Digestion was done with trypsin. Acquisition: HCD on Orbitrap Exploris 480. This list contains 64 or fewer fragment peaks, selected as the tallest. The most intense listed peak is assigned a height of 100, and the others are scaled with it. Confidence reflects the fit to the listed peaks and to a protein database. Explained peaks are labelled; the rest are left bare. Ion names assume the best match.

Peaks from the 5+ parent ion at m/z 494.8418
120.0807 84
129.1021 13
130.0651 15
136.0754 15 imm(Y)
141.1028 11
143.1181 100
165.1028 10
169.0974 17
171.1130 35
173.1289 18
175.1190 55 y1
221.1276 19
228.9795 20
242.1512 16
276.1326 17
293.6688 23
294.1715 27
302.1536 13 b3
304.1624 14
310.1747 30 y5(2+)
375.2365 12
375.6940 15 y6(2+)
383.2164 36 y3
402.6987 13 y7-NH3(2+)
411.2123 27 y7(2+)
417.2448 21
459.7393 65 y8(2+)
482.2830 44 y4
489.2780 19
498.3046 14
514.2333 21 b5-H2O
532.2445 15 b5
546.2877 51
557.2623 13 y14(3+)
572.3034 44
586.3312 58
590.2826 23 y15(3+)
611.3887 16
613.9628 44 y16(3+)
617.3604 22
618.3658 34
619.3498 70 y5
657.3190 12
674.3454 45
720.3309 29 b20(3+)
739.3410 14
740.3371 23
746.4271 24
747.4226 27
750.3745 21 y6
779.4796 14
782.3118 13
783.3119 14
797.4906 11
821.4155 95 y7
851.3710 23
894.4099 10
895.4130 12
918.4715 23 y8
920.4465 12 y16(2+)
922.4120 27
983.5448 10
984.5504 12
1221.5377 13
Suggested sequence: MGIETVAVDRYDMAPAMHVAHR - 99%
Chemical formula: C105H168N32O31S3 | Monoisotopic mass: 2469.1715 Da | Precursor error: +0.4 ppm | Explained intensity: 40% | Cleavages seen: 13 of 21 | Measured neutral mass: 2469.173 Da